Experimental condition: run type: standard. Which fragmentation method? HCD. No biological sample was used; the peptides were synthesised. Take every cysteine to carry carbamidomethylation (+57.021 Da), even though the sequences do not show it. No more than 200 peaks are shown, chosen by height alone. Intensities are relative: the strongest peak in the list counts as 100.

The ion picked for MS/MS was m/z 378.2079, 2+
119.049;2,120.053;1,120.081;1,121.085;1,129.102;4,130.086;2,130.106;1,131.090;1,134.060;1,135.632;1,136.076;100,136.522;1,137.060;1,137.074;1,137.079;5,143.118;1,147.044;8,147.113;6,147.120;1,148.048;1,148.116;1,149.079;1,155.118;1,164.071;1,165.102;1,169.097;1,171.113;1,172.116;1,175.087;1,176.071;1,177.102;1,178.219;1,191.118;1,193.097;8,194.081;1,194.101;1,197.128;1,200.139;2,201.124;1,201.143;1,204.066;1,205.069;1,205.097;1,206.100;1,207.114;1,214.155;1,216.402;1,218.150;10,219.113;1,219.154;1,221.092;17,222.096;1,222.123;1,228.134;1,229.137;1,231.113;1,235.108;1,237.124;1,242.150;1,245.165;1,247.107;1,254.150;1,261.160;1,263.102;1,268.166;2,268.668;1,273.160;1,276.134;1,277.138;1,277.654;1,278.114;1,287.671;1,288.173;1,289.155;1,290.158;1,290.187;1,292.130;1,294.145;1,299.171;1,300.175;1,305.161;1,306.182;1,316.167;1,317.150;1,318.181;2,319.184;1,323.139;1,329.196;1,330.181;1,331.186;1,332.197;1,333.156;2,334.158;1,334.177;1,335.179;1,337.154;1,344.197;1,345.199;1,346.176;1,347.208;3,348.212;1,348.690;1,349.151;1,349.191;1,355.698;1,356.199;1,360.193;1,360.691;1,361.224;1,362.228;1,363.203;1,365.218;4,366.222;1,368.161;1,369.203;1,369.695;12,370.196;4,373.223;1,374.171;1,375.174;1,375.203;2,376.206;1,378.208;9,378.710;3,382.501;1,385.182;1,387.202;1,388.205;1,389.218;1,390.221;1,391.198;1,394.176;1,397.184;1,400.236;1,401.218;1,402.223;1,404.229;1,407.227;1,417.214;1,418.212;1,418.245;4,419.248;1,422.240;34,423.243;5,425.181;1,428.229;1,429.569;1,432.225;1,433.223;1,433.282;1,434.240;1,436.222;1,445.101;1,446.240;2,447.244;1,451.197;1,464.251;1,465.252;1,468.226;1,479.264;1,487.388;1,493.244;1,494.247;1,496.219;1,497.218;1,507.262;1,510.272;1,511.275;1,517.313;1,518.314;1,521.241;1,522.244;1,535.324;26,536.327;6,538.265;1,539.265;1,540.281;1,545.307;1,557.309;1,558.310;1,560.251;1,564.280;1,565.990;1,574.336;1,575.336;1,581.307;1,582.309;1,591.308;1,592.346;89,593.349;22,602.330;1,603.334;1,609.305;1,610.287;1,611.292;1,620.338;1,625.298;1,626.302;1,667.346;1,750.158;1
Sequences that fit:
1. YGIGFAK, 0.99
PTMs: none; Cleavages seen: 6 of 6; Neutral mass: 754.401 Da
Fragment ions:
136.076,imm. Y
592.346,y6
422.240,y4
535.324,y5
593.349,y6 iso1
221.092,b2
369.695,precursor-NH3²⁺
218.150,y2
378.208,precursor²⁺
193.097,a2
536.327,y5 iso1
147.113,y1
423.243,y4 iso1
370.196,precursor-NH3²⁺ iso1
365.218,y3
129.102,y1-H2O
378.710,precursor²⁺ iso1
347.208,y3-H2O
268.166,y5²⁺
130.086,y1-NH3
200.139,y2-H2O
375.203,int GIGF
318.181,int IGF
205.097,int GF
120.081,imm. F
276.134,int GFA
228.134,int GIG
222.096,b2 iso1
389.218,int IGFA
334.177,b3
369.203,precursor-H2O²⁺
171.113,int GI
177.102,int GF-CO
143.118,int GI-CO
219.154,y2 iso1
366.222,y3 iso1
510.272,a5
268.668,y5²⁺ iso1
194.101,a2 iso1
391.198,b4
581.307,a6
348.212,y3-H2O iso1
609.305,b6
306.182,a3
538.265,b5
201.124,y2-NH3
148.116,y1 iso1
219.113,int FA
319.184,int IGF iso1
363.203,a4
376.206,int GIGF iso1
130.106,y1-H2O iso1
277.138,int GFA iso1
511.275,a5 iso1
390.221,int IGFA iso1
404.229,y4-H2O
201.143,y2-H2O iso1
335.179,b3 iso1
206.100,int GF iso1
191.118,int FA-CO
131.090,y1-NH3 iso1
316.167,b3-H2O
172.116,int GI iso1
229.137,int GIG iso1
539.265,b5 iso1
582.309,a6 iso1
121.085,imm. F iso1